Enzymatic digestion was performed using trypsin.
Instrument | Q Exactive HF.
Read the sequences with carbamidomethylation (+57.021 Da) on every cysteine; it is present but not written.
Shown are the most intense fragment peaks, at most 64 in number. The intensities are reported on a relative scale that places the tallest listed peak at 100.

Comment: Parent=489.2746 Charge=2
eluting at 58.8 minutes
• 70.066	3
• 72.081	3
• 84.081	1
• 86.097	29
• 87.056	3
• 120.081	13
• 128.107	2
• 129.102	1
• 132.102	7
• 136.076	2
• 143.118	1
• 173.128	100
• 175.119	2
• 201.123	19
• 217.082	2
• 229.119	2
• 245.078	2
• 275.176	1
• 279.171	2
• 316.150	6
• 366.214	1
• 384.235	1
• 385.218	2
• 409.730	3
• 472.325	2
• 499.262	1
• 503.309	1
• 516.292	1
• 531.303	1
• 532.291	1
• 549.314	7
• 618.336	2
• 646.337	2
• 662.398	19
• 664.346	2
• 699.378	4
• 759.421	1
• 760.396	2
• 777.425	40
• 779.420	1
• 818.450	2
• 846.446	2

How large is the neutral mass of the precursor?
The calculation (m/z − 1.00728) × 2 returns 976.535 Da.

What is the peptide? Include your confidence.
SLDIRNFI (prob. 0.99)

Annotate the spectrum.
L/I immonium (86.097), N immonium (87.056), F immonium (120.081), y1 (132.102), a2 (173.128), b2 (201.123), int. LD (229.119), y2 (279.171), b3 (316.150), int. IRN (384.235), int. DIR (385.218), int. DIRN (499.262), y4-H2O (531.303), y4-NH3 (532.291), y4 (549.314), y5 (662.398), b6 (699.378), y6-H2O (759.421), y6-NH3 (760.396), y6 (777.425), a7 (818.450), b7 (846.446)

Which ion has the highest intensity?
m/z 173.128 is identified as a2, representing the first 2 residues (SL), charge 1+, minus CO.